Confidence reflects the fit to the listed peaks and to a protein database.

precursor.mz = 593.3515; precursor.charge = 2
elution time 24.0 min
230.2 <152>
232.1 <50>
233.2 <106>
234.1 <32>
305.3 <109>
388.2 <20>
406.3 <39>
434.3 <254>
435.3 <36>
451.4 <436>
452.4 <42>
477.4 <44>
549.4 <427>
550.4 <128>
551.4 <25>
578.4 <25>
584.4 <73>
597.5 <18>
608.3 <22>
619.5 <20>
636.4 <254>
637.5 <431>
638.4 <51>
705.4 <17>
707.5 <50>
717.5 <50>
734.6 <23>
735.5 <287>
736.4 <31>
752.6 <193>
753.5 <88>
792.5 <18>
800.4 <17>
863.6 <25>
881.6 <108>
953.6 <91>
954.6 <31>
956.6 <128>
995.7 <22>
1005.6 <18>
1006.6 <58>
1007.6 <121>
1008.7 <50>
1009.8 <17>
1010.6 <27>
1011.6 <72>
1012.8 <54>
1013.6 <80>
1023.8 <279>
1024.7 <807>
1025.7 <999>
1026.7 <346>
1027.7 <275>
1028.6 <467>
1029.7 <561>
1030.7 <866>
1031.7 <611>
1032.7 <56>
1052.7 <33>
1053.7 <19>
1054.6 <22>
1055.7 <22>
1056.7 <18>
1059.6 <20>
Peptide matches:
1) (tmtpro)-FPSVYLR 90%
PTMs: a TMTpro tag on the N-terminus
Theoretical neutral mass: 1184.6878 Da
Bonds covered: 5 of 6
Protein: Scavenger receptor cysteine-rich domain-containing protein DMBT1 (DMBT1, Q9UGM3)
Residues: 2353-2359
Measured neutral mass: 1184.688 Da
Fragment assignments:
| m/z | ion |
|---|---|
| 451.4 | y3 |
| 637.5 | y5 |
| 549.4 | b2 |
| 735.5 | b4 |
| 434.3 | y3-NH3 |
| 636.4 | b3 |
| 550.4 | y4 |
| 584.4 | precursor-H2O++ |
| 1011.6 | b6 |
| 1012.8 | b6 isotope |
| 638.4 | y5 isotope |
| 707.5 | a4 |
| 452.4 | b1 |
| 435.3 | y3-NH3 isotope |
| 736.4 | b4 isotope |
| 551.4 | y4 isotope |
| 734.6 | y6 |
| 608.3 | a3 |

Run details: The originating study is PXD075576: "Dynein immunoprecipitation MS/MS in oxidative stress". Derived from Homo sapiens. The protein sample was treated with trypsin for digestion. Acquisition details: instrument Orbitrap Eclipse, fragmentation HCD. Fragments were measured at unit resolution, so match them within 0.5 m/z.